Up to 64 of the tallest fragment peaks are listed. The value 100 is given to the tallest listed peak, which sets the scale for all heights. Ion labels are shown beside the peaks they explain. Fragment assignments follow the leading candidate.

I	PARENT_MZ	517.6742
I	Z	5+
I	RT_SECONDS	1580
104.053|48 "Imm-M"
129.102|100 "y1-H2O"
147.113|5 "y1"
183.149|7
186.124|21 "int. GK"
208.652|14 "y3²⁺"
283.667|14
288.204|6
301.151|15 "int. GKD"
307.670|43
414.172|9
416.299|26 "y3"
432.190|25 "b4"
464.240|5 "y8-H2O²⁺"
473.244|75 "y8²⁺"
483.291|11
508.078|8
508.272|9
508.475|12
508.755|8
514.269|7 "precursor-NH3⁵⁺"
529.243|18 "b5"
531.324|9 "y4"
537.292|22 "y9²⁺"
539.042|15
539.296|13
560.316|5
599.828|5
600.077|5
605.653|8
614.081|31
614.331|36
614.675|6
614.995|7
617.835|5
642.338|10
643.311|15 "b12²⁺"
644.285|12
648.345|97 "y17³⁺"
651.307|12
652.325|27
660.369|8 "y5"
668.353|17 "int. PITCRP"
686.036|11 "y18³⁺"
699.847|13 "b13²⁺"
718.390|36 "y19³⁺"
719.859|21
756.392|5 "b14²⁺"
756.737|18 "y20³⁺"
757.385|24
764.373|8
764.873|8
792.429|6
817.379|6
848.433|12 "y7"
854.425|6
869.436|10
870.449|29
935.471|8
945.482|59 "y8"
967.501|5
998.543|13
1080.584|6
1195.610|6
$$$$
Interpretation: MGKDPITCRPADLIKPGMEDLRK
Est. probability: 99%
Modified residues: none | Molecular formula: C110H190N32O33S3 | Monoisotopic mass: 2583.3335 Da | Precursor error: +0.4 ppm | Explained intensity: 59% | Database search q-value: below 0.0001 | Species: Akkermansia muciniphila | Measured neutral mass: 2583.335 Da

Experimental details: The sample comes from Akkermansia muciniphila ATCC BAA-835. Recorded for this sample: strain: MucT (ATCC BAA-835); material: cells; medium: basal medium; treatment: vehicle control; time: 12 h. Protein digestion was performed with trypsin. Recorded with HCD fragmentation (instrument: Orbitrap Exploris 480).